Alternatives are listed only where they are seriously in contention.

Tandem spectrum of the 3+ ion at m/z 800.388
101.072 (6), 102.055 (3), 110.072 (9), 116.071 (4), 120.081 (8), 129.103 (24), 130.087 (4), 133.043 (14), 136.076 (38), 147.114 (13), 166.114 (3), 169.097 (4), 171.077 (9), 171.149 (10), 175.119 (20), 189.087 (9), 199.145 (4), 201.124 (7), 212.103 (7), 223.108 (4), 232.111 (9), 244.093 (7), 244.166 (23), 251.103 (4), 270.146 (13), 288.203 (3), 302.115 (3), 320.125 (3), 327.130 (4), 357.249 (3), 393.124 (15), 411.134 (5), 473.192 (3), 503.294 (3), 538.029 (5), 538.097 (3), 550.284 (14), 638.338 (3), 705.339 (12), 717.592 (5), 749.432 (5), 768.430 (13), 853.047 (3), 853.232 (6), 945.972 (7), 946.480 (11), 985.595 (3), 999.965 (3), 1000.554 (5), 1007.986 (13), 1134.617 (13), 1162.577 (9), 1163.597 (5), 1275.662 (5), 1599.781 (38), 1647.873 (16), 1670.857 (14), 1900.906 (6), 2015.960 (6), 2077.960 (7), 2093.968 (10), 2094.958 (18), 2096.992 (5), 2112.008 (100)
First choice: STVPNDDGVENHGGGTLFVTVQR, probability 0.90
Chemical formula: C101H159N31O37
Theoretical neutral mass: 2398.1513 Da
Share of listed intensity explained: 36%
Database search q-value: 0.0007
From protein: Calcium-dependent lipid binding protein, putative (Tb10.61.3180, Q388M5)
Location: 462-484
Protein's organism: Trypanosoma brucei
Precursor neutral mass: 2398.142 Da
Assigned peaks:
101.072 6 Imm-Q
102.055 3 Imm-E
110.072 9 Imm-H
116.071 4 unknown
120.081 8 Imm-F
129.103 24 unknown
130.087 4 unknown
133.043 14 unknown
136.076 38 unknown
147.114 13 unknown
166.114 3 unknown
169.097 4 unknown
171.077 9 b_2-H2O
171.149 10 unknown
175.119 20 y_1
189.087 9 b_2
199.145 4 unknown
201.124 7 unknown
212.103 7 unknown
223.108 4 unknown
232.111 9 unknown
244.093 7 unknown
244.166 23 unknown
251.103 4 unknown
270.146 13 b_3-H2O
288.203 3 unknown
302.115 3 unknown
320.125 3 unknown
327.130 4 int. PND
357.249 3 unknown
393.124 15 unknown
411.134 5 unknown
473.192 3 unknown
503.294 3 y_4
538.029 5 unknown
538.097 3 unknown
550.284 14 unknown
638.338 3 unknown
705.339 12 unknown
717.592 5 unknown
749.432 5 y_6
768.430 13 unknown
853.047 3 unknown
853.232 6 unknown
945.972 7 unknown
946.480 11 unknown
985.595 3 unknown
999.965 3 unknown
1000.554 5 unknown
1007.986 13 y_19^2
1134.617 13 y_11
1162.577 9 unknown
1163.597 5 unknown
1275.662 5 unknown
1599.781 38 unknown
1647.873 16 unknown
1670.857 14 y_16
1900.906 6 y_18
2015.960 6 unknown
2077.960 7 unknown
2093.968 10 unknown
2094.958 18 unknown
2096.992 5 b_21
2112.008 100 y_20

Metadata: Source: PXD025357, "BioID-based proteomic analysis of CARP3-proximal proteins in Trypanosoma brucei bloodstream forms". The specimen is from Trypanosoma brucei. Recorded for this sample: material: cells; time: bloodstream form. Proteins were subjected to digestion with trypsin. What were the spectra measured on? Q Exactive. These are deconvoluted peaks, so an ion of higher charge, the precursor included, can appear at its 1+ m/z.